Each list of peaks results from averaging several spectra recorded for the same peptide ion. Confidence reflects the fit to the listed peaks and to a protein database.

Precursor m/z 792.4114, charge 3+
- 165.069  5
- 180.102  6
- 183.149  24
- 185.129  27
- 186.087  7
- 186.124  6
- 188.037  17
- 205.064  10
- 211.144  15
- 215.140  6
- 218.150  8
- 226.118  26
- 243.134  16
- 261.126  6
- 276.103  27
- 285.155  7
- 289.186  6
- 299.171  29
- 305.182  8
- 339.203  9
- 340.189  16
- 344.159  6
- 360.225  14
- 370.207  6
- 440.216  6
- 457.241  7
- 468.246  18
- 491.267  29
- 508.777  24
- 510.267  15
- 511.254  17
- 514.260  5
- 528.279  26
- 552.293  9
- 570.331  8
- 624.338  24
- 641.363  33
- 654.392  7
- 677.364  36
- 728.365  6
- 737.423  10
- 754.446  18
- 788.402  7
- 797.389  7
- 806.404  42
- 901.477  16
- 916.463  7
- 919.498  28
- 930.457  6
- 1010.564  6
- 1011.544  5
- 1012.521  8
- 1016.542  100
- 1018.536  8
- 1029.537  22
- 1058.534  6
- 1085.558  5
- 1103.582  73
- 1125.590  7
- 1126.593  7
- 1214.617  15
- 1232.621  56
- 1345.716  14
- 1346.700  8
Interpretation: IANASALLM(ox)Q(deam)LESPLESVMAAAK - very high
Modifications: oxidation on M9 and deamidation on Q10; Elemental formula: C102H175N25O35S2; Matched intensity: 78%; Backbone bonds with an ion: 19 of 22; Residues the ladder does not order: I1-A2, S17-V18, A22-K23
Fragment ions: 218.150 [y2 +AK], 289.186 [y3 +A], 360.225 [y4 +A], 491.267 [y5 +M], 677.364 [y7 +SV], 806.404 [y8 +E], 919.498 [y9 +L], 1016.542 [y10 +P], 508.777 [y10²⁺], 1103.582 [y11 +S], 552.293 [y11²⁺], 1232.621 [y12 +E], 1345.716 [y13 +L], 185.129 [b2 +IA], 299.171 [b3 +N], 370.207 [b4 +A], 457.241 [b5 +S], 528.279 [b6 +A], 641.363 [b7 +L], 754.446 [b8 +L], 901.477 [b9 +M(ox)], 788.402 [y8-H2O], 1085.558 [y11-H2O], 1214.617 [y12-H2O], 440.216 [b5-NH3], 510.267 [b6-H2O], 511.254 [b6-NH3], 624.338 [b7-NH3], 737.423 [b8-NH3], 1012.521 [b10-H2O], 1125.590 [b11-H2O], 1126.593 [b11-NH3], 183.149 [PL-CO internal], 186.087 [AN internal], 211.144 [PL internal], 215.140 [Q(deam)L-CO internal], 243.134 [Q(deam)L internal], 261.126 [LM(ox) internal], 340.189 [PLE internal], 344.159 [ANAS internal], 1346.700 [y13 isotope]

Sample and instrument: Sample origin: Escherichia coli. Fragmentation by HCD.